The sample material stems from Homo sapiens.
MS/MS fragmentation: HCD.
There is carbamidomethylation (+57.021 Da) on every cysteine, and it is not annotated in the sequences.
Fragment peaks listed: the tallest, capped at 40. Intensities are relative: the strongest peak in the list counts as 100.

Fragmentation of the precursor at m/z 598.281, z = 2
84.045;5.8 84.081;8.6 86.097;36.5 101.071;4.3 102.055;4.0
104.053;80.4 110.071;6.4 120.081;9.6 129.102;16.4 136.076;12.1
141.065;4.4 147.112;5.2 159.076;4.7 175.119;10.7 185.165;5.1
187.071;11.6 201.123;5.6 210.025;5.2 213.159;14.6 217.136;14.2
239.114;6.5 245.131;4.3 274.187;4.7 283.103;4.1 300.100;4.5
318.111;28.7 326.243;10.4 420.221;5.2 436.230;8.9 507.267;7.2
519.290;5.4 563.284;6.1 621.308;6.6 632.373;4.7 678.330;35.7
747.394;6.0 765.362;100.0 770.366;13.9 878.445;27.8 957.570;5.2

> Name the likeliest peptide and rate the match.
  ADMLSGNAGGFR	99%

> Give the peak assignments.
86.097 is imm. L/I, 104.053 is imm. M, 120.081 is imm. F, 159.076 is a_2, 175.119 is y_1, 187.071 is b_2, 201.123 is int LS, 217.136 is int ML-CO, 245.131 is int ML, 300.100 is b_3-H2O, 318.111 is b_3, 436.230 is y_4, 507.267 is y_5, 621.308 is y_6, 678.330 is y_7, 765.362 is y_8, 878.445 is y_9

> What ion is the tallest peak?
The ion y_8 gives the peak at m/z 765.362; it corresponds to the last 8 residues (SGNAGGFR), charge 1+.